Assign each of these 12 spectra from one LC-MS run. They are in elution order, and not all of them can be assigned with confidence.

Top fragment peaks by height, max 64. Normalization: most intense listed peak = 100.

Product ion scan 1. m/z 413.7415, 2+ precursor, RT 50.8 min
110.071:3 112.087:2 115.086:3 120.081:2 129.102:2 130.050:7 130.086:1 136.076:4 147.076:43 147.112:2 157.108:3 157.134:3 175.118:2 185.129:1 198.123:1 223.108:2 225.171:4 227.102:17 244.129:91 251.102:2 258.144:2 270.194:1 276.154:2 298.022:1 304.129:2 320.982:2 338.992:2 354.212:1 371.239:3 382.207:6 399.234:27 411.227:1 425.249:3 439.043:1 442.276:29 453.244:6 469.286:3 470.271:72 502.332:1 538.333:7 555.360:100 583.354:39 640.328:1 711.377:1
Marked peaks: 147.076 [y1+ +Q] | 244.129 [y2+ +P] | 270.194 [b2+ +RI] | 399.234 [b3+ +E] | 470.271 [b4+ +A] | 583.354 [b5+ +I] | 130.050 [y1-NH3+] | 227.102 [y2-NH3+] | 411.227 [y4-NH3+] | 382.207 [b3-NH3+] | 453.244 [b4-NH3+] | 371.239 [a3+] | 442.276 [a4+] | 555.360 [a5+] | 157.134 [internal-AI-CO] | 185.129 [internal-AI] | 112.087 [imm(R-NH3)]
Rank 1: RIEAIPQ, probability 98%
Mods: none
Formula: C36H63N11O11
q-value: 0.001
Termini: one end was not made by the enzyme
Order taken from the database: R1-I2

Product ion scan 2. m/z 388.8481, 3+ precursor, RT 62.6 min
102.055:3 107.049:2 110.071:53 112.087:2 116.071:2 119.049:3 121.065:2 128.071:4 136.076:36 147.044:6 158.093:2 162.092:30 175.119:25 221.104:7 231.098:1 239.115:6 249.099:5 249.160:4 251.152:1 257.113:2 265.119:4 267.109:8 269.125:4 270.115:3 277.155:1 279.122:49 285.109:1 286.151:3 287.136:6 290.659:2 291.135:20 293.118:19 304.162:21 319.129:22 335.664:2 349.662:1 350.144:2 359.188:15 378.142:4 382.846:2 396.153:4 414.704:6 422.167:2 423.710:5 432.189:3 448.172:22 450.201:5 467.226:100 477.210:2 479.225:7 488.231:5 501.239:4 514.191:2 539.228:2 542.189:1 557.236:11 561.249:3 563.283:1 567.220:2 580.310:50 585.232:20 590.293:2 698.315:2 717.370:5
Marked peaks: 175.119 [y1+ +R] | 304.162 [y2+ +E] | 467.226 [y3+ +Y] | 580.310 [y4+ +L] | 290.659 [y4++] | 717.370 [y5+ +H] | 359.188 [y5++] | 423.710 [y6++ +E] | 488.231 [y7++ +E] | 319.129 [b2+ +[+26.0157]-YE] | 448.172 [b3+ +E] | 585.232 [b4+ +H] | 293.118 [b4++] | 698.315 [b5+ +L] | 349.662 [b5++] | 158.093 [y1-NH3+] | 286.151 [y2-H2O+] | 287.136 [y2-NH3+] | 450.201 [y3-NH3+] | 563.283 [y4-NH3+] | 414.704 [y6-H2O++] | 479.225 [y7-H2O++] | 567.220 [b4-H2O+] | 162.092 [a1+] | 291.135 [a2+] | 557.236 [a4+] | 382.846 [precursor-H2O+++] | 239.115 [internal-EH-CO] | 249.099 [internal-EH-H2O] | 249.160 [internal-LY-CO] | 251.152 [internal-HL] | 267.109 [internal-EH] | 277.155 [internal-LY] | 378.142 [internal-EEH-H2O] | 396.153 [internal-EEH] | 102.055 [imm(E)] | 110.071 [imm(H)] | 112.087 [imm(R-NH3)] | 136.076 [imm(Y)]
Rank 1: [+26.0157]-YEEHLYER, probability 90%
Mods: an acetaldehyde adduct on the N-terminus
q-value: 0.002
Order taken from the database: none

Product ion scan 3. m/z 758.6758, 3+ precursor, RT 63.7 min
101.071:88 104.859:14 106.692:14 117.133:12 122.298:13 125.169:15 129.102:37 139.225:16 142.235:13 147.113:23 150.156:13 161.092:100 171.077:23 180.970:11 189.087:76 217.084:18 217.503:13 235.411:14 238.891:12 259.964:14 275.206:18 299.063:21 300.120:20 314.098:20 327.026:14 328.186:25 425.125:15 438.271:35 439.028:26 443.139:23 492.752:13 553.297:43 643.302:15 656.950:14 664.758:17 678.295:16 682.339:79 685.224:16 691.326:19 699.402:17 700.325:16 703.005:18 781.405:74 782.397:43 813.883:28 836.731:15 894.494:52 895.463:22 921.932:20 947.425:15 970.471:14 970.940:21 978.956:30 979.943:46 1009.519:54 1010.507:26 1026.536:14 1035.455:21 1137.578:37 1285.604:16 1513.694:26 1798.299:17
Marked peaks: 147.113 [y1+ +K] | 275.206 [y2+ +K] | 438.271 [y3+ +Y] | 553.297 [y4+ +D] | 682.339 [y5+ +E] | 781.405 [y6+ +V] | 894.494 [y7+ +L] | 1009.519 [y8+ +D] | 1137.578 [y9+ +Q] | 700.325 [y11++ +N[+0.9840]M[+15.9949]] | 1513.694 [y12+ +N] | 813.883 [y13++ +L] | 921.932 [y15++ +SE] | 978.956 [y16++ +N] | 189.087 [b2+ +TS] | 129.102 [y1-H2O+] | 691.326 [y11-H2O++] | 171.077 [b2-H2O+] | 300.120 [b3-H2O+] | 161.092 [a2+] | 328.186 [internal-DLV] | 101.071 [imm(Q)]
Rank 1: TSQ[+0.9840]NSELNN[+0.9840]M[+15.9949]QDLVEDYKK, probability 45%; else TSQ[+0.9840]NSELNNM[+15.9949]Q[+0.9840]DLVEDYKK, probability 25%; else TSQ[+0.9840]NSELN[+0.9840]NM[+15.9949]QDLVEDYKK, probability 10%; else TSQNSELNNM[+15.9949]Q[+0.9840]DLVEDYKK as its M+1 isotope, probability 5%

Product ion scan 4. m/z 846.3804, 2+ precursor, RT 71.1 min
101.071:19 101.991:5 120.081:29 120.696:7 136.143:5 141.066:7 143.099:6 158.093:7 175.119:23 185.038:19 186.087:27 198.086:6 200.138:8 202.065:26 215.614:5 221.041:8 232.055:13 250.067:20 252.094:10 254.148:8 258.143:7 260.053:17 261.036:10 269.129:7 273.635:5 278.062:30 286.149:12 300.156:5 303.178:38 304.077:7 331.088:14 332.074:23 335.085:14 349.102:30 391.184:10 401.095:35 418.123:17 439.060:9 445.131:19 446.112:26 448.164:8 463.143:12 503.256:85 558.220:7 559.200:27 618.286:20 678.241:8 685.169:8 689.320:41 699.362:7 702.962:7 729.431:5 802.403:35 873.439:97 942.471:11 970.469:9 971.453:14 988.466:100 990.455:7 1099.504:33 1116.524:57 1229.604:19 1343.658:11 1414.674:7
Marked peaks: 175.119 [y1+ +R] | 303.178 [y2+ +Q] | 503.256 [y4+ +AE] | 618.286 [y5+ +D] | 689.320 [y6+ +A] | 802.403 [y7+ +I] | 873.439 [y8+ +A] | 988.466 [y9+ +N[+0.9840]] | 1116.524 [y10+ +Q] | 1229.604 [y11+ +L] | 1343.658 [y12+ +N] | 1414.674 [y13+ +A] | 278.062 [b2+ +QC[+45.9877]] | 349.102 [b3+ +A] | 463.143 [b4+ +N] | 158.093 [y1-NH3+] | 286.149 [y2-NH3+] | 970.469 [y9-H2O+] | 971.453 [y9-NH3+] | 1099.504 [y10-NH3+] | 260.053 [b2-H2O+] | 261.036 [b2-NH3+] | 331.088 [b3-H2O+] | 332.074 [b3-NH3+] | 445.131 [b4-H2O+] | 446.112 [b4-NH3+] | 558.220 [b5-H2O+] | 559.200 [b5-NH3+] | 101.071 [a1+] | 250.067 [a2+] | 186.087 [internal-AN] | 221.041 [internal-C[+45.9877]A] | 300.156 [internal-N[+0.9840]AI] | 335.085 [internal-C[+45.9877]AN] | 448.164 [internal-C[+45.9877]ANL]
Rank 1: QC[+45.9877]ANLQN[+0.9840]AIADAEQR, probability 99%
Mods: methylthio (MMTS) blocking on C2 and deamidation on N7
Formula: C66H110N22O26S2
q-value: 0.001
Order taken from the database: Q1-C2, A12-E13

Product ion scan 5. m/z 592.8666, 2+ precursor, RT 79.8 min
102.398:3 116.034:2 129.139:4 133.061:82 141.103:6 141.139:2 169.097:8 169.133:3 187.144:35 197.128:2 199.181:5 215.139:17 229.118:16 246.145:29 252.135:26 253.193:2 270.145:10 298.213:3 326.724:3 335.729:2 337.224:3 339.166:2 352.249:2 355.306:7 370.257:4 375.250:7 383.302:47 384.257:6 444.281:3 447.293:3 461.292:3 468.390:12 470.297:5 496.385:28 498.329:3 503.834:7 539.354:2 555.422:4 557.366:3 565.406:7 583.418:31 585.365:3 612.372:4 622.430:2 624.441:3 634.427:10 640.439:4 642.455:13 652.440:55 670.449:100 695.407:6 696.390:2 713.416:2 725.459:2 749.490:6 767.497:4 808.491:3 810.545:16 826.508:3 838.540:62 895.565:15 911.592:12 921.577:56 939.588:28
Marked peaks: no assignments
Rank 1: no confident match

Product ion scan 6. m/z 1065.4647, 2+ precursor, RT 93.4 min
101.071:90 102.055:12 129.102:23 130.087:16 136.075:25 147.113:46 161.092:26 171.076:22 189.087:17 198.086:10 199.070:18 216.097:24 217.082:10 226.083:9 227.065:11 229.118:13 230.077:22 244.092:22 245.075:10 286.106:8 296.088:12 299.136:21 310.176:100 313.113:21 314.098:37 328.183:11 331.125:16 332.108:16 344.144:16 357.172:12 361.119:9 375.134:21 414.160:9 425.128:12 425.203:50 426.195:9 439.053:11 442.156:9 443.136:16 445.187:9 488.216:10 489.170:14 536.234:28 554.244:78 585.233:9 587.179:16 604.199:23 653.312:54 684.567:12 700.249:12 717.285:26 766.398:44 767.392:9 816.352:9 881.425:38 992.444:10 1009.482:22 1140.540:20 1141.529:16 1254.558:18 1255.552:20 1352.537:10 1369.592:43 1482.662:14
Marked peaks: 147.113 [y1+ +K] | 310.176 [y2+ +Y] | 425.203 [y3+ +D] | 554.244 [y4+ +E] | 653.312 [y5+ +V] | 766.398 [y6+ +L] | 881.425 [y7+ +D] | 1009.482 [y8+ +Q] | 1255.552 [y10+ +N[+0.9840]M] | 1369.592 [y11+ +N] | 1482.662 [y12+ +L] | 189.087 [b2+ +TS] | 129.102 [y1-H2O+] | 130.087 [y1-NH3+] | 536.234 [y4-H2O+] | 171.076 [b2-H2O+] | 299.136 [b3-H2O+] | 414.160 [b4-H2O+] | 161.092 [a2+] | 198.086 [internal-SQ-H2O] | 199.070 [internal-SE-H2O] | 216.097 [internal-SQ] | 217.082 [internal-SE] | 227.065 [internal-ED-H2O] | 229.118 [internal-DL] | 230.077 [internal-NN[+0.9840]] | 244.092 [internal-QN[+0.9840]] | 245.075 [internal-ED] | 313.113 [internal-SQN[+0.9840]-H2O] | 314.098 [internal-N[+0.9840]SE-H2O] | 331.125 [internal-SQN[+0.9840]] | 332.108 [internal-N[+0.9840]SE] | 344.144 [internal-VED] | 361.119 [internal-NN[+0.9840]M] | 375.134 [internal-N[+0.9840]MQ] | 488.216 [internal-MQDL] | 101.071 [imm(Q)] | 102.055 [imm(E)] | 136.075 [imm(Y)]
Rank 1: TSQN[+0.9840]SELNN[+0.9840]MQDLVEDYK, probability 50%; else TSQN[+0.9840]SELN[+0.9840]NMQDLVEDYK, probability 35%; else TSQNSELNN[+0.9840]MQDLVEDYK as its M+1 isotope, probability 10%

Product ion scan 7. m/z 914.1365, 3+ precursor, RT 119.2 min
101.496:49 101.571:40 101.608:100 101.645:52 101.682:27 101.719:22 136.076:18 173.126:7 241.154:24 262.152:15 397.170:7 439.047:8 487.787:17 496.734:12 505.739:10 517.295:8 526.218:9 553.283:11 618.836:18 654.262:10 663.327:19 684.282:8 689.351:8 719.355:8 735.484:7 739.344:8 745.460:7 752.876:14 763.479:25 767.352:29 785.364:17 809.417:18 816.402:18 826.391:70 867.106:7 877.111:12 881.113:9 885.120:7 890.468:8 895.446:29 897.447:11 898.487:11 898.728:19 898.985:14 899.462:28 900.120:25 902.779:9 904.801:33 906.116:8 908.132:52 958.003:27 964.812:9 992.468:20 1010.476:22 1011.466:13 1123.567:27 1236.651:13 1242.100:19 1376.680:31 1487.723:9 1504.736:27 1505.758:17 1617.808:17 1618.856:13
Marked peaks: 895.446 [y7+] | 1010.476 [y8+ +N[+0.9840]] | 1123.567 [y9+ +L] | 1236.651 [y10+ +I] | 1504.736 [b11+] | 752.876 [b11++] | 1617.808 [b12+ +I] | 809.417 [b12++] | 992.468 [y8-H2O+] | 1487.723 [b11-NH3+] | 908.132 [precursor-H2O+++] | 136.076 [imm(Y)]
Rank 1: LFWDYLN[+0.9840]YKFIILN[+0.9840]FEYNLIP, probability 40%; else LFWDYLN[+0.9840]YKFIILNFEYN[+0.9840]LIP, probability 10%
These differ only in where the modification sits.

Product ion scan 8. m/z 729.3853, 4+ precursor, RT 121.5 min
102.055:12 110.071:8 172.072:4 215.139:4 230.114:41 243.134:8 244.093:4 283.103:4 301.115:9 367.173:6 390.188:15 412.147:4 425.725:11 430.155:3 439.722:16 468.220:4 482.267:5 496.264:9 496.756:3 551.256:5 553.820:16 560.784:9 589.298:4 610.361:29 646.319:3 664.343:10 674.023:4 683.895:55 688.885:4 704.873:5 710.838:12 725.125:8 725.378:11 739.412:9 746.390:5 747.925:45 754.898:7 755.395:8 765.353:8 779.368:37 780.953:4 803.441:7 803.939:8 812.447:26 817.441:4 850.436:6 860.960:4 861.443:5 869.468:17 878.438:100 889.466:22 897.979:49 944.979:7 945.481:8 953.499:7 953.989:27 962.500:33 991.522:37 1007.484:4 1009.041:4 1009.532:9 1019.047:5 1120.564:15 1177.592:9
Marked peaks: no assignments
Rank 1: unassigned

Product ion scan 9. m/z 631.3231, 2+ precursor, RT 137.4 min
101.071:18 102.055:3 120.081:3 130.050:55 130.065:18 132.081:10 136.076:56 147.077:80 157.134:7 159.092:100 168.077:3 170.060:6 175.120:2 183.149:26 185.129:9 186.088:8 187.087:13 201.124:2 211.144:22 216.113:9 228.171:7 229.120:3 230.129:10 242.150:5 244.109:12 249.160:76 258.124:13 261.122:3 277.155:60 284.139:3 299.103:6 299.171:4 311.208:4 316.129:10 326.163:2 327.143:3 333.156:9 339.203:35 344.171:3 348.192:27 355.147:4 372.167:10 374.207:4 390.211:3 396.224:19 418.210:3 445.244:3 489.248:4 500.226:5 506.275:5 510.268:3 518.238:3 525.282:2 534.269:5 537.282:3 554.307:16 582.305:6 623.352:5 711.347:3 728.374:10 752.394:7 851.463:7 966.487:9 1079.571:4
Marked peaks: 147.077 [y1+ +Q] | 333.156 [y2+ +W] | 518.238 [y4+ +QG] | 728.374 [y6+ +PL] | 277.155 [b2+ +YI] | 348.192 [b3+ +A] | 534.269 [b4+ +W] | 130.050 [y1-NH3+] | 316.129 [y2-NH3+] | 372.167 [y3-H2O+] | 500.226 [y4-H2O+] | 711.347 [y6-NH3+] | 249.160 [a2+] | 506.275 [a4+] | 157.134 [internal-IA-CO] | 183.149 [internal-PL-CO] | 185.129 [internal-IA] | 186.088 [internal-QG] | 211.144 [internal-PL] | 216.113 [internal-GW-CO] | 230.129 [internal-AW-CO] | 242.150 [internal-LQ] | 244.109 [internal-GW] | 258.124 [internal-AW] | 284.139 [internal-WP] | 299.171 [internal-LQG] | 339.203 [internal-PLQ] | 396.224 [internal-PLQG] | 525.282 [internal-WPLQ] | 582.305 [internal-PLQGW] | 101.071 [imm(Q)] | 136.076 [imm(Y)] | 159.092 [imm(W)]
Rank 1: YIAWPLQGWQ, probability 99%
Mods: none
Formula: C63H84N14O14
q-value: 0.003
Termini: one end was not made by the enzyme
Order taken from the database: Y1-I2, P5-L6, Q7-G8

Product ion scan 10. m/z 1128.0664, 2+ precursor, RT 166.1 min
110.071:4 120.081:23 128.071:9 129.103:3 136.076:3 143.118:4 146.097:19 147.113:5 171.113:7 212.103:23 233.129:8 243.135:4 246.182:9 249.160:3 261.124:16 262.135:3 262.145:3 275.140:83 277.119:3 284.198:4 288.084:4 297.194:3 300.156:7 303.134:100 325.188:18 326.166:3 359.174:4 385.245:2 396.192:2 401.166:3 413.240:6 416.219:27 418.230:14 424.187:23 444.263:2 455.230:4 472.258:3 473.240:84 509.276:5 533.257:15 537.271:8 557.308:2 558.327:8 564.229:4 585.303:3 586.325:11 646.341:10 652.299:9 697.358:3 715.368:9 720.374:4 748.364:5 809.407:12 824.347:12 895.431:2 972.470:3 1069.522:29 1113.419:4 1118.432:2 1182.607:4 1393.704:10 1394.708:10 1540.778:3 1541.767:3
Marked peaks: 147.113 [y1+ +K] | 246.182 [y2+ +V] | 418.230 [y4+ +GD] | 533.257 [y5+ +D] | 646.341 [y6+ +I] | 809.407 [y7+ +Y] | 972.470 [y8+ +Y] | 1069.522 [y9+ +P] | 1182.607 [y10+ +L] | 1393.704 [y12+ +PN] | 697.358 [y12++] | 1540.778 [y13+ +F] | 303.134 [b2+ +[+26.0157]-FE] | 416.219 [b3+ +L] | 473.240 [b4+ +G] | 586.325 [b5+ +L] | 715.368 [b6+ +E] | 129.103 [y1-H2O+] | 455.230 [b4-H2O+] | 146.097 [a1+] | 275.140 [a2+] | 558.327 [a5+] | 143.118 [internal-LG-CO] | 171.113 [internal-LG] | 212.103 [internal-PN] | 233.129 [internal-PY-CO] | 243.135 [internal-EL] | 261.124 [internal-PY] | 277.119 [internal-EF] | 284.198 [internal-LGL] | 288.084 [internal-DGD] | 300.156 [internal-ELG] | 325.188 [internal-PNL] | 359.174 [internal-FPN] | 401.166 [internal-IDGD] | 413.240 [internal-ELGL] | 424.187 [internal-PYY] | 472.258 [internal-FPNL] | 537.271 [internal-LPYY] | 585.303 [internal-PNLPY] | 652.299 [internal-PYYID] | 748.364 [internal-PNLPYY] | 120.081 [imm(F)] | 136.076 [imm(Y)] | 1394.708 [y12+ isotope]
Rank 1: [+26.0157]-FELGLEFPNLPYYIDGDVK, probability 90%
Mods: an acetaldehyde adduct on the N-terminus
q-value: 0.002
Order taken from the database: F1-E2, P8-N9, G16-D17

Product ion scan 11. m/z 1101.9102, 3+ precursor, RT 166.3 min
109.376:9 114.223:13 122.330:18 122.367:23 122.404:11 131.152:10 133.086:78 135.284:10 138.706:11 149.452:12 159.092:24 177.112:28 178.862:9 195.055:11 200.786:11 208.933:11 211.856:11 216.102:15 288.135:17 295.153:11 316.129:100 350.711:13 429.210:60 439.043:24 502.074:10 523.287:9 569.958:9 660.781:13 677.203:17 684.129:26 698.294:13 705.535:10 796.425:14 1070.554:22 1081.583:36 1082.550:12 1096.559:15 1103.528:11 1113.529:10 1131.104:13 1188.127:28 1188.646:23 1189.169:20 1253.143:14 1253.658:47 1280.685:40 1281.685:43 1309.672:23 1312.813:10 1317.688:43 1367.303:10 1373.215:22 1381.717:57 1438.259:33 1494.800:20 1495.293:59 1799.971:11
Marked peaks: 1070.554 [y9+] | 1280.685 [y11+ +PI] | 1081.583 [y19++] | 1131.104 [y20++ +V] | 1188.127 [y21++ +N] | 1253.658 [y22++ +M] | 1317.688 [y23++ +Q] | 1381.717 [y24++ +Q] | 1438.259 [y25++ +L] | 1494.800 [y26++ +L] | 316.129 [b2+ +WE] | 429.210 [b3+ +L] | 288.135 [a2+] | 159.092 [imm(W)] | 1281.685 [y11+ isotope] | 1495.293 [y26++ isotope]
Rank 1: WELLQQMNVGTRPIN[+0.9840]LEPIFQGYIDSLK, probability 80%

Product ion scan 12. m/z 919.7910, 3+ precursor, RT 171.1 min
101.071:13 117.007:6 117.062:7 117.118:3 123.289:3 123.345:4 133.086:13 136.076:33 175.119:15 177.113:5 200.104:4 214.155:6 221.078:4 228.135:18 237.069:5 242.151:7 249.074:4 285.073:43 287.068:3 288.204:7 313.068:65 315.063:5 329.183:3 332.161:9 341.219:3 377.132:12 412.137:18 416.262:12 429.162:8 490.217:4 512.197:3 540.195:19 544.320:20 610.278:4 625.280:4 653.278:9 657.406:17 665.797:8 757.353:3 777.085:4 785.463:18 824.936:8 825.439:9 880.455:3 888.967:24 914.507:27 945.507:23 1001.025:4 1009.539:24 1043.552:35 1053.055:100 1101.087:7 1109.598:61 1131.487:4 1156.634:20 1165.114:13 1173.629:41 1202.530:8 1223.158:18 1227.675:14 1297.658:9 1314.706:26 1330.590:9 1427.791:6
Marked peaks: no assignments
Rank 1: unknown

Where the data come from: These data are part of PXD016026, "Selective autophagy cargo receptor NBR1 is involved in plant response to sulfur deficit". Sample: Arabidopsis thaliana. Tandem affinity purification from shoots or roots; acetone precipitation, TCEP reduction, MMTS blocking, trypsin digestion; nanoAcquity UPLC, 180 min gradient, LTQ Orbitrap Velos, data-dependent MS2, m/z 300-2000. Recorded for this sample: treatment: sulfur sufficient. Digestion of the proteins employed trypsin. The peptide ions were fragmented by HCD; the mass spectrometer was LTQ Orbitrap Velos.